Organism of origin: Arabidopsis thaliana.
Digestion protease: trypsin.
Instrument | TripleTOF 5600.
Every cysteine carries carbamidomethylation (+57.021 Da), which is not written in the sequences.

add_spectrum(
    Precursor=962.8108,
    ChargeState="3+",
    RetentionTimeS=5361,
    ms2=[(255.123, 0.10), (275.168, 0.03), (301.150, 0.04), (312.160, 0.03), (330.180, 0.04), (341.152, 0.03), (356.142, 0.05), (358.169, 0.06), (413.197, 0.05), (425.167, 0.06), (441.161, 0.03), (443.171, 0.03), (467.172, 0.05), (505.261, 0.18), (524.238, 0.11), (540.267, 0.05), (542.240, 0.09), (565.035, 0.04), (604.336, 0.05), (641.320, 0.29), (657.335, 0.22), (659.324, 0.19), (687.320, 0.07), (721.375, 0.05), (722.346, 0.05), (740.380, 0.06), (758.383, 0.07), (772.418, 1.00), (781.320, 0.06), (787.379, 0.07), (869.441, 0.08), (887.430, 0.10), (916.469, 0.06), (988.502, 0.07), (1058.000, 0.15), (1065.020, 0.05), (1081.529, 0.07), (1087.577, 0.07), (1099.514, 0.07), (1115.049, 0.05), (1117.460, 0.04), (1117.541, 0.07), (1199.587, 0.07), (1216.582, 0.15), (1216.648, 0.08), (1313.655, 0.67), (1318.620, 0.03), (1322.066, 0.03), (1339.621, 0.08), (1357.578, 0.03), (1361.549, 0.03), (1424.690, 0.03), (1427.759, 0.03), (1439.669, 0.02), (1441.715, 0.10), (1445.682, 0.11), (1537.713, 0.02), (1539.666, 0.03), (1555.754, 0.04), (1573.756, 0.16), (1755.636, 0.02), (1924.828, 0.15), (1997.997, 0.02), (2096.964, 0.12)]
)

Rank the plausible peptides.
TVEETVVETEVTQQPEESVPAVTEQK
P(correct): 0.99
Lower-ranked matches: none found

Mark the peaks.
275.168 → y2
505.261 → y4
604.336 → y5
772.418 → y7
1087.577 → y10
1313.655 → y12
657.335 → y12++
1441.715 → y13
721.375 → y13++
1065.020 → y19++
659.324 → b6
758.383 → b7
887.430 → b8
988.502 → b9
1117.541 → b10
1216.582 → b11
1445.682 → b13
1573.756 → b14
1199.587 → y11-NH3
1424.690 → y13-NH3
312.160 → b3-H2O
542.240 → b5-H2O
641.320 → b6-H2O
740.380 → b7-H2O
869.441 → b8-H2O
1099.514 → b10-H2O
1555.754 → b14-H2O
2096.964 → b19-H2O
356.142 → int PEE
358.169 → int TQQ